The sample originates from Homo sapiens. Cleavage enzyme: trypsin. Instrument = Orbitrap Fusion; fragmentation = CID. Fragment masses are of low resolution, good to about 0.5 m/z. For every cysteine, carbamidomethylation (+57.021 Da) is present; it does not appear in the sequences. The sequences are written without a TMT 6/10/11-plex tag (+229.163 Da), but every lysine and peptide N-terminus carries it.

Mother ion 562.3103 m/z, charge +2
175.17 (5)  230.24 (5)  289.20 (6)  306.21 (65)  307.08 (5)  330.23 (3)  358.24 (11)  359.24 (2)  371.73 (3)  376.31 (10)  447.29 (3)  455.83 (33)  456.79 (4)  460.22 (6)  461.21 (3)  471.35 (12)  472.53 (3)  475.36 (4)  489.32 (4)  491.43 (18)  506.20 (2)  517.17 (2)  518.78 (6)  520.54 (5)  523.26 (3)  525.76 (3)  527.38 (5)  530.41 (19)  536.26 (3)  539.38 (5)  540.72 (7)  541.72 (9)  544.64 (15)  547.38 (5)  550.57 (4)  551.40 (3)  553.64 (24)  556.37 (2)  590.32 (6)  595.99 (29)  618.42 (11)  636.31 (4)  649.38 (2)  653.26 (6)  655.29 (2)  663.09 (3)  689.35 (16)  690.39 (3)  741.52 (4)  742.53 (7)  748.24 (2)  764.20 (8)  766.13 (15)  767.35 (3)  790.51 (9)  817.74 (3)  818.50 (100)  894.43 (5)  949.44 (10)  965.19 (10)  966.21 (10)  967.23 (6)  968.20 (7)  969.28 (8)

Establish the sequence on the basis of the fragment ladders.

A neutral mass of 1122.606 Da follows from the precursor at m/z 562.3103 with charge 2+.

From the C-terminus, the y series, with water plus one proton (19.018) as its origin:
y1 175.17: +156.15 = R
y2 306.21: +131.04 = M
y4 506.20: +199.99 = a gap (could be A + E, or L/I + S, or T + V, in either order)
y5 653.26: +147.06 = F
From the final y ion to the full peptide (MH+): 470.35 = a gap (could be L/I + Q, after taking off the terminal +229.16, in either order)

Take a proton (1.007) as the start and read the b series from the N-terminus:
b1 358.24: +357.23 = Q with the terminal +229.16
b2 471.35: +113.11 = L/I
b3 618.42: +147.07 = F
b4 689.35: +70.93 = A
b5 818.50: +129.15 = E
b6 949.44: +130.94 = M
How far from the last b ion to MH+ minus water? 156.16 = R

The matched peptide is QLFAEMR, calculated mass 1122.606 Da. The ladders do not distinguish L from I.

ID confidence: 0.99
What each peak is:
175.17,y1+
289.20,y2-NH3+
306.21,y2+
330.23,a1+
358.24,b1+
359.24,b1+ 13C
471.35,b2+
472.53,b2+ 13C
489.32,y4-NH3+
506.20,y4+
553.64,p-H2O++
590.32,a3+
618.42,b3+
636.31,y5-NH3+
653.26,y5+
689.35,b4+
690.39,b4+ 13C
790.51,a5+
818.50,b5+
949.44,b6+